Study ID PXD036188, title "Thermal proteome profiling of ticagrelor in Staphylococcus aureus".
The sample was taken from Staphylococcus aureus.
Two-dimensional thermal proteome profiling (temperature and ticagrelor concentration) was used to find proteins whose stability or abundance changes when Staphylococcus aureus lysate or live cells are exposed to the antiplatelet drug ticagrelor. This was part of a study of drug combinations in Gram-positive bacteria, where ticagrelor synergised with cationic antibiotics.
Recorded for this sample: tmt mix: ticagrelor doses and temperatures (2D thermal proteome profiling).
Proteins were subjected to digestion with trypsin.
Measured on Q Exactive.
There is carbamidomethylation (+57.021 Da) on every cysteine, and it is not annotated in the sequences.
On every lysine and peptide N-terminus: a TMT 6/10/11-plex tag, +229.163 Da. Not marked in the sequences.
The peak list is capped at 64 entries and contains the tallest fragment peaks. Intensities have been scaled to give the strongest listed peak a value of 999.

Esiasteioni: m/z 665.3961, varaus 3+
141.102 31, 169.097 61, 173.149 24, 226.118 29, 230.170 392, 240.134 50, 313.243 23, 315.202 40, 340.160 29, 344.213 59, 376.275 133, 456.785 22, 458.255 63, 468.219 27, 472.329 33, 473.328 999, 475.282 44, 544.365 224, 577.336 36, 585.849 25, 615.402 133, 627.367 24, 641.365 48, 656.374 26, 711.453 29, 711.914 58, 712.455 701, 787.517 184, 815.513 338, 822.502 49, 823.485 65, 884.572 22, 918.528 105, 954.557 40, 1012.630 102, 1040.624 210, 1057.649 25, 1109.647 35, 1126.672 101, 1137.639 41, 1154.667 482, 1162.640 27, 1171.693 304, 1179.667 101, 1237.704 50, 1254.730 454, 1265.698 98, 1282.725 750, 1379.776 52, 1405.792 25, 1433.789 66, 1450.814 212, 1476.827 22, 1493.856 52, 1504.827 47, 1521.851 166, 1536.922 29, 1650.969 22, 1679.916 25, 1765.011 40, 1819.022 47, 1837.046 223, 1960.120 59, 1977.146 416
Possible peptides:
- NNKPQNQPAAPK (0.99)
Modified residues: only the fixed ones
Monoisotopic mass: 1993.1677 Da
Share of listed intensity explained: 78%
Protein: Translation initiation factor IF-2 (infB, P65133)
Location: 109-120
Species: Staphylococcus aureus
Order not shown by the fragments: none
Peak labels:
- 141.102: int. PA-CO
- 169.097: int. PA
- 226.118: int. PQ
- 230.170: intact tag
- 240.134: int. PAA
- 340.160: int. PQN
- 344.213: b1
- 376.275: y1
- 456.785: b4^2
- 458.255: b2
- 468.219: int. PQNQ
- 473.328: y2
- 544.365: y3
- 615.402: y4
- 712.455: y5
- 787.517: a3
- 815.513: b3
- 823.485: y6-NH3
- 954.557: y7
- 1012.630: a5
- 1040.624: b5
- 1126.672: a6
- 1137.639: b6-NH3
- 1154.667: b6
- 1162.640: y9-NH3
- 1179.667: y9
- 1254.730: a7
- 1265.698: b7-NH3
- 1282.725: b7
- 1379.776: b8
- 1433.789: b9-NH3
- 1450.814: b9
- 1493.856: a10
- 1504.827: b10-NH3
- 1521.851: b10
- 1536.922: y10
- 1650.969: y11